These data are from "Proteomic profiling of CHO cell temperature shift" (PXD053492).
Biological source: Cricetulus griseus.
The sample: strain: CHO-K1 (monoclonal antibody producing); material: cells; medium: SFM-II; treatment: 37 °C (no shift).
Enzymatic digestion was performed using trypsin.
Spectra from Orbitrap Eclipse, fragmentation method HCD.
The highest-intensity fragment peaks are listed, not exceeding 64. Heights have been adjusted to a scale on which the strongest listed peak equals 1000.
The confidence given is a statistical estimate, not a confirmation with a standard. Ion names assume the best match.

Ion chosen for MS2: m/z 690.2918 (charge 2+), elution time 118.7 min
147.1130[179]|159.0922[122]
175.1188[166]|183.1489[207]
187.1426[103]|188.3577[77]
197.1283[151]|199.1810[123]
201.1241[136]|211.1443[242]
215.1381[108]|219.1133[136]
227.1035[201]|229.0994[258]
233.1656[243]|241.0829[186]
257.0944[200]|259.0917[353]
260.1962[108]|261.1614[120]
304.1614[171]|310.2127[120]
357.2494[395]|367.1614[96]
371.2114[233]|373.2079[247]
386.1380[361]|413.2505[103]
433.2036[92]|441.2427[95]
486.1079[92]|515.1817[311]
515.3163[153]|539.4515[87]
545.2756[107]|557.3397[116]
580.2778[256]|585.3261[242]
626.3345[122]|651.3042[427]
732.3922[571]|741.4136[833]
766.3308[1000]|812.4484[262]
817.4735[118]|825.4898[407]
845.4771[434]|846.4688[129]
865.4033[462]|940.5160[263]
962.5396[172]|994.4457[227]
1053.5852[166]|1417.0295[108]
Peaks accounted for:
y1 +R	175.1188
y2 +E	304.1614
y3 +E	433.2036
y4 +F	580.2778
y5 +A	651.3042
y6 +D	766.3308
y7 +V	865.4033
y8 +E	994.4457
b2 +C(pyrocam)L	257.0944
b3 +E	386.1380
b4 +E	515.1817
a2	229.0994
Peptide: C(pyrocam)LEEVDAFEER (75%)
Neutral mass: 1378.569 Da